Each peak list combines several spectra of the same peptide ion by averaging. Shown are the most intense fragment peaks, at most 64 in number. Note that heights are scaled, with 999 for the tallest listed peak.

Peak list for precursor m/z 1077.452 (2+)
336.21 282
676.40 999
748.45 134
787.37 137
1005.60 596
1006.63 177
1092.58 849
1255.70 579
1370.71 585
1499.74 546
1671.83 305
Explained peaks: 676.40 = y6+ | 1005.60 = y9+ | 1092.58 = y10+ | 1255.70 = y11+ | 1370.71 = y12+ | 1499.74 = y13+ | 1671.83 = y15+ | 336.21 = b3+ | 787.37 = y7-H2O+ | 1006.63 = y9+ M+1
Suggested sequence: GDYFTAEDYSSIEGPSMER
Match confidence: 90%
Theoretical neutral mass: 2152.8895 Da
Matched intensity: 97%
Bonds covered: 8 of 18
Residues whose order the peaks leave open: G1-Y3, T5-A6, S11-E13, G14-R19

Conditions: Origin (species): Zea mays. Peptides were fragmented with HCD. Fragments were measured at unit resolution, so match them within 0.5 m/z.